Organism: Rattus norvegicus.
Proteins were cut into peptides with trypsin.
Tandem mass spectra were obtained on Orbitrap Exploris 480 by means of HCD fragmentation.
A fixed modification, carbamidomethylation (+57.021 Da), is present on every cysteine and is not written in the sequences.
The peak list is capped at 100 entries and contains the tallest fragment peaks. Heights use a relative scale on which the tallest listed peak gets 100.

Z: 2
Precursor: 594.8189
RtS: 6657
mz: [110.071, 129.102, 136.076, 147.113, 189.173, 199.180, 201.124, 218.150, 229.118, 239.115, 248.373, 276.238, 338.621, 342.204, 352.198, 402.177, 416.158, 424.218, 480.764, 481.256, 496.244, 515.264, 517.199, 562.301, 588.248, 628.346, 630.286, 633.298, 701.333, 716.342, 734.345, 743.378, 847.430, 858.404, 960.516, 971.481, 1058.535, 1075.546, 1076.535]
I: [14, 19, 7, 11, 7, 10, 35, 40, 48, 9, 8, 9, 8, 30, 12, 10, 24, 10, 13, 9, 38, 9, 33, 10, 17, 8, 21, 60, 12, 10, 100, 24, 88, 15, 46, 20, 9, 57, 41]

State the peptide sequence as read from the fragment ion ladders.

Precursor m/z = 594.8189, charge = 2+, neutral mass = 1187.623 Da.

The y ions, taken from the C-terminus, build up from water plus a proton (19.018):
y1 147.113: +128.095 = K
y2 218.150: +71.037 = A
y4 496.244: +278.094 = a gap that could be D + Y, or F + M, or M + M(+15.99)
y5 633.298: +137.054 = H
y6 734.345: +101.047 = T
y7 847.430: +113.085 = L/I
y8 960.516: +113.086 = L/I
y9 1075.546: +115.030 = D
From the final y ion to the full peptide (MH+): 113.08 = L/I

For the b series, read from the N-terminus and start from a proton (1.007):
b2 229.118: +228.111 = a gap that could be D + L/I, or E + V, or M + P
b3 342.204: +113.086 = L/I
b? 971.481: +629.277 = a gap that this step does not resolve
MH+ minus water minus the last b ion: 199.14 = a gap that could be A + K

Combined: LDLLTH[278.094]AK. These steps give only the mass of each gap. Leu and Ile weigh the same, so both are written L.

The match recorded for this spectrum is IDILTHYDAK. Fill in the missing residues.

278.094: YD, 278.090 by calculation
Whole peptide: calculated 1187.619 Da, measured 1187.623.

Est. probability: 99%
Assigned peaks: y1 (147.113), y2 (218.150), y4 (496.244), y5 (633.298), y6 (734.345), y7 (847.430), y7(2+) (424.218), y8 (960.516), y8(2+) (480.764), y9 (1075.546), b2 (229.118), b3 (342.204), b8 (971.481), y1-18 (129.102), y6-18 (716.342), a2 (201.124), internal-TH (239.115), internal-LTH (352.198), internal-THY (402.177), internal-HYD (416.158), internal-LTHY (515.264), immonium H (110.071), immonium Y (136.076)